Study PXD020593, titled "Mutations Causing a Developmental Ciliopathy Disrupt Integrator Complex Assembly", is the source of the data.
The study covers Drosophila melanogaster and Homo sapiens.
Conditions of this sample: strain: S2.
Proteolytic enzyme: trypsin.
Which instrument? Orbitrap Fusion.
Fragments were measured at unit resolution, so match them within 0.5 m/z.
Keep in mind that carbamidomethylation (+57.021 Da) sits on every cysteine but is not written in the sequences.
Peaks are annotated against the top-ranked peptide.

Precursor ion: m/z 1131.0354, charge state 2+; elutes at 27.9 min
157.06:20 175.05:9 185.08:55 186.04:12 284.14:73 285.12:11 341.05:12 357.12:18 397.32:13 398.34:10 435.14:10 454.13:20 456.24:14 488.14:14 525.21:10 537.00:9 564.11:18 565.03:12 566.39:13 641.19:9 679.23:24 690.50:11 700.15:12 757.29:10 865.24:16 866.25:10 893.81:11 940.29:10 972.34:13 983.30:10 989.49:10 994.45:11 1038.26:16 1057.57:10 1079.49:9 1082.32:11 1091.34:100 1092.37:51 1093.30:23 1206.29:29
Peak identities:
157.06	a2+ or y1-H2O+
175.05	y1+
185.08	b2+
284.14	b3+
397.32	b4+
435.14	y3+
454.13	b5+
525.21	b6+
564.11	y4+
679.23	y5+
865.24	y7+
866.25	y7+ iso1
989.49	y18++
994.45	y8+
1091.34	y9+
1092.37	y9+ iso1
1206.29	y10+
Ranked matches:
* ALVIGADSTNLDPESVDEMER - 0.99
Calculated monoisotopic mass: 2260.0529 Da | Error: +1.5 ppm | Share of listed intensity explained: 63% | Bonds covered: 13 of 20 | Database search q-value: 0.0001 | Neutral mass: 2260.056 Da | Stretches of unproven order: A1-L2, D7-L11, S15-V16, M19-E20